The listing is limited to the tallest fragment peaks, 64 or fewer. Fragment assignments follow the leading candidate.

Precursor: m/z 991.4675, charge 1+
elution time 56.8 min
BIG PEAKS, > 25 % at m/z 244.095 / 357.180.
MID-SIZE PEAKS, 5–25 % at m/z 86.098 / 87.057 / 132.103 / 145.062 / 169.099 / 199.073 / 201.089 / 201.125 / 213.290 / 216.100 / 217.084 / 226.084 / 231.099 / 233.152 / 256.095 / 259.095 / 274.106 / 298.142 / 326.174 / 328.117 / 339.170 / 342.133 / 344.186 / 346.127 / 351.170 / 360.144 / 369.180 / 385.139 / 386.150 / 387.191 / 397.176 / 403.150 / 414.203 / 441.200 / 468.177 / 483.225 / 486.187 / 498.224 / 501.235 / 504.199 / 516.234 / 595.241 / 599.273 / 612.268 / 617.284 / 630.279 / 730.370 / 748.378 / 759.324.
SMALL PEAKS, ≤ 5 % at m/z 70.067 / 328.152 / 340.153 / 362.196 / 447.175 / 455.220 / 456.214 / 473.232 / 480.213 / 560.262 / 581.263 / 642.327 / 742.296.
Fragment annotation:
86.098  immonium L/I
87.057  a_1
132.103  y_1
145.062  internal GS
199.073  internal SE-H2O
216.100  a_2
217.084  internal SE
231.099  internal ET
233.152  y_2
244.095  b_2
256.095  internal GSE-H2O
259.095  internal EE
274.106  internal GSE
328.117  internal SEE-H2O
342.133  internal EET-H2O
344.186  y_3-H2O
346.127  internal SEE
357.180  b_3
360.144  internal EET
362.196  y_3
387.191  internal EIGS
397.176  b_4-NH3
403.150  internal GSEE
414.203  b_4
447.175  internal SEET
473.232  y_4-H2O
483.225  b_5-H2O
501.235  b_5
560.262  y_5-H2O
612.268  b_6-H2O
617.284  y_6-H2O
630.279  b_6
730.370  y_7-H2O
742.296  b_7-NH3
748.378  y_7
759.324  b_7
Suggested sequence: NEIGSEETL, probability 99%
Elemental formula: C40H66N10O19
Mass error: +9.7 ppm
Share of listed intensity explained: 71%
Organism: Homo sapiens
Precursor neutral mass: 990.460 Da

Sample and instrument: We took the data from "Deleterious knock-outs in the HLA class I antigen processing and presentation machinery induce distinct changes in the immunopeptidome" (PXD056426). The specimen is from Homo sapiens. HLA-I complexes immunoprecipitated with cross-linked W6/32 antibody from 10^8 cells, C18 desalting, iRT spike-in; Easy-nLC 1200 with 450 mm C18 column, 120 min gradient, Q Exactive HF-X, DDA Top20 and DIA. The peptides were measured without protease digestion. Fragmentation: HCD.